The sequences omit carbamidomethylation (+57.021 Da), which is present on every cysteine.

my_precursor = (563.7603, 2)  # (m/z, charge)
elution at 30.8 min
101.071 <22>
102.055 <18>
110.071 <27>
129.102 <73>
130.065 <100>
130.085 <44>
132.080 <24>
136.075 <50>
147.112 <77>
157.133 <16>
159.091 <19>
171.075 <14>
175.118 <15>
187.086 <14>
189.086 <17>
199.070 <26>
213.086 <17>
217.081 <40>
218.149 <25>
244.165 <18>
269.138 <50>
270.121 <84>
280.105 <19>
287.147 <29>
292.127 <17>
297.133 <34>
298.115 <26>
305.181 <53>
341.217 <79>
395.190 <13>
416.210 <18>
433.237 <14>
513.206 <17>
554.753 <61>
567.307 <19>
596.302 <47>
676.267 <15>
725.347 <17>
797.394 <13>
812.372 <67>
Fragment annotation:
y1	147.112
y3	305.181
y4	433.237
y5	596.302
y6	725.347
y7	812.372
y1-H2O	129.102
y1-NH3	130.085
y4-NH3	416.210
b2-H2O	297.133
b2-NH3	298.115
b4-H2O	513.206
b5-H2O	676.267
a1	101.071
a2	287.147
precursor-H2O++	554.753
int. SE-CO	189.086
int. SE-H2O	199.070
int. SE	217.081
int. YQ	292.127
imm(E)	102.055
imm(Y)	136.075
imm(W)	159.091
Plausible peptides:
  QWSEYQASK, probability 98%
PTMs: none; Molecular formula: C50H71N13O17; Calculated mass: 1125.5091 Da; Precursor error: -2.7 ppm; Explained intensity: 59%; Backbone bonds with an ion: 6 of 8; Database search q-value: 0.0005; Precursor neutral mass: 1125.506 Da

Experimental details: Proteins were digested with trypsin. Data were collected with HCD fragmentation on Q Exactive.